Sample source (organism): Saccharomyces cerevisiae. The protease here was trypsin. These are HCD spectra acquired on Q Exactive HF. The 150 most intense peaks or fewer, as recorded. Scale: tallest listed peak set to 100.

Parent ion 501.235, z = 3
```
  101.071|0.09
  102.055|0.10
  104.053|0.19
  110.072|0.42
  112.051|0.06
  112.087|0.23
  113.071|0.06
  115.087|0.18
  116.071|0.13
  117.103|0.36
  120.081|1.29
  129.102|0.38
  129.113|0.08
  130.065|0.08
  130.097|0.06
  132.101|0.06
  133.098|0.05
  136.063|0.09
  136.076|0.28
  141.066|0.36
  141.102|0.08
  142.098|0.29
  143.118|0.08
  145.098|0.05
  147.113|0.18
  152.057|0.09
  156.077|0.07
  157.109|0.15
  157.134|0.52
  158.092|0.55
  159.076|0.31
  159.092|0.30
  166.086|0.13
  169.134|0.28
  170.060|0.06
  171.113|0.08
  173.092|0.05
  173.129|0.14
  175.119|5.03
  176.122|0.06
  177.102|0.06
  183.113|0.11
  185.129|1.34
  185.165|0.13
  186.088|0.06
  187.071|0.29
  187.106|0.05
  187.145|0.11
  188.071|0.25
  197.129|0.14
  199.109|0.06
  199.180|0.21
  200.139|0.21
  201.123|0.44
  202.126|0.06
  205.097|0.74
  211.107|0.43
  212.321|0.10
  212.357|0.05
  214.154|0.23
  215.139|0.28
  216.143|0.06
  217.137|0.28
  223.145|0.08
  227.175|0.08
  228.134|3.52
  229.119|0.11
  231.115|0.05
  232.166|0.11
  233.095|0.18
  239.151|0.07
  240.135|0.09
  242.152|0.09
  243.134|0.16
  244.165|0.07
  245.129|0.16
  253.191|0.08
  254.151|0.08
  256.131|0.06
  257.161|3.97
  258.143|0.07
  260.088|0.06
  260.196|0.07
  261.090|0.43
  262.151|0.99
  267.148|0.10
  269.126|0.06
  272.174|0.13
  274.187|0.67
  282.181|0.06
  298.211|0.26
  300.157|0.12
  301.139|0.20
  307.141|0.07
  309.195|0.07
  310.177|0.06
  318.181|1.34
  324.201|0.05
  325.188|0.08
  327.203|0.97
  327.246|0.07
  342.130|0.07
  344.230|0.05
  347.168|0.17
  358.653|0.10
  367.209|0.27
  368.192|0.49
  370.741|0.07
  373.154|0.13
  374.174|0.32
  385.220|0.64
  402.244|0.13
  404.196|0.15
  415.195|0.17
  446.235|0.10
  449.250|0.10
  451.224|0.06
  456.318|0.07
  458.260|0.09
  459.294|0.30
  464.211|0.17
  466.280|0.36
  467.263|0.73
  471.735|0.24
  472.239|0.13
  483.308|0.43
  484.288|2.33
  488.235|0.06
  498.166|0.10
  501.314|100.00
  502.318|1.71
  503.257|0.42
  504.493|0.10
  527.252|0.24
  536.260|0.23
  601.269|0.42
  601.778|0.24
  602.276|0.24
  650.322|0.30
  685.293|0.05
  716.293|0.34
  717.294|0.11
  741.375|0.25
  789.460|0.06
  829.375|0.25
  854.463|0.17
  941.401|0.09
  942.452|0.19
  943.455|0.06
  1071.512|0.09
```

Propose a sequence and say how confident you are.
- ADIMELLN[Deamidated]HSDSR, 99%

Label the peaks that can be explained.
175.119 [y(1)], 262.151 [y(2)], 464.211 [y(4)], 601.269 [y(5)], 301.139 [y(5)²⁺], 716.293 [y(6)], 358.653 [y(6)²⁺], 829.375 [y(7)], 415.195 [y(7)²⁺], 942.452 [y(8)], 471.735 [y(8)²⁺], 1071.512 [y(9)], 536.260 [y(9)²⁺], 601.778 [y(10)²⁺], 187.071 [b(2)], 300.157 [b(3)], 157.109 [y(1)-H2O], 158.092 [y(1)-NH3], 245.129 [y(2)-NH3], 527.252 [y(9)-H2O²⁺], 159.076 [a(2)], 374.174 [int(IME)], 102.055 [imm(E)], 104.053 [imm(M)], 110.072 [imm(H)], 112.087 [imm(R-NH3)], 129.113 [imm(R)], 176.122 [y(1) isotope], 472.239 [y(8)²⁺ isotope], 602.276 [y(10)²⁺ isotope], 717.294 [y(6) isotope], 943.455 [y(8) isotope]

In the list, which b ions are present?
b2 and b3.

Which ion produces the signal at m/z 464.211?
It is y(4) at m/z 464.211: the last 4 residues (SDSR), charge 1+.

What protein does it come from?
V-type proton ATPase subunit H (VMA13, P41807), residues 448 to 460.